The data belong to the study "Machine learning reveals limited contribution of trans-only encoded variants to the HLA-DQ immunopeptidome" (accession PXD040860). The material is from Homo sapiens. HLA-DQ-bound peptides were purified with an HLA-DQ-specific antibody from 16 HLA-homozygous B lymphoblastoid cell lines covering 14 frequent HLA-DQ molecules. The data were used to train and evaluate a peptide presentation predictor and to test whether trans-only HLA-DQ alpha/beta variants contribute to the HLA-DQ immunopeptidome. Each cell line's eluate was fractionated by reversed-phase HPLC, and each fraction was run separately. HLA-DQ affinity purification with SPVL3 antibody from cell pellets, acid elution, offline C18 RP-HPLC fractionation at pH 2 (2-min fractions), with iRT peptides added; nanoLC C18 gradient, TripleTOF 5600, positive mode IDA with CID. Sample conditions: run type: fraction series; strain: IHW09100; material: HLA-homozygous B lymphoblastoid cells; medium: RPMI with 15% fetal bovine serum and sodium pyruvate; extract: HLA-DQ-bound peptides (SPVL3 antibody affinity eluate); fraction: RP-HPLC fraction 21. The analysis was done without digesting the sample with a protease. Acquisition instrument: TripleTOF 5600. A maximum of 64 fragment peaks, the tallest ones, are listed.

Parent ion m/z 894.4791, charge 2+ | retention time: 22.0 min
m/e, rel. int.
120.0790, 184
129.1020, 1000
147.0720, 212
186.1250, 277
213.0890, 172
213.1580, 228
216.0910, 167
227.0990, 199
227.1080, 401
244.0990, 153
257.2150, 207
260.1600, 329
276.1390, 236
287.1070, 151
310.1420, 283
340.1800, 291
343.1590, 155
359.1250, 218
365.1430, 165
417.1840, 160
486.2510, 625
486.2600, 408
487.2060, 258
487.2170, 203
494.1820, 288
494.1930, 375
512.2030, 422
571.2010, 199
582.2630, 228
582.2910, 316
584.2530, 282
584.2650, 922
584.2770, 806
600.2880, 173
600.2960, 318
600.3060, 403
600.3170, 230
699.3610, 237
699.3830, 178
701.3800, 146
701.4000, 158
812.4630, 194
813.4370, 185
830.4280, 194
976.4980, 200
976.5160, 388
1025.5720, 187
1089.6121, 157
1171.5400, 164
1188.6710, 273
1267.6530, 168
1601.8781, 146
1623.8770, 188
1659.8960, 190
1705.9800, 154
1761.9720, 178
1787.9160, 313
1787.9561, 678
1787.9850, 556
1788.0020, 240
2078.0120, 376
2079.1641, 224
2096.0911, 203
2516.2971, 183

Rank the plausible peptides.
ADDGKIVIFQSKPEIQ (confidence 0.99)

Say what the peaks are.
imm(F) at 120.08; y(1) at 147.07; y(2) at 260.16; b(4) at 359.13; y(4) at 486.26; b(5) at 487.22; b(6)-H2O at 582.29; b(6) at 600.30; b(7) at 699.36; y(6) at 701.38; b(8) at 812.46; y(8) at 976.52; y(9) at 1089.61; y(10) at 1188.67; y(14) at 1601.88; b(15)-H2O at 1623.88; prec at 1787.96

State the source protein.
Transmembrane protein 59 (TMEM59, Q9BXS4), residues 172 to 187.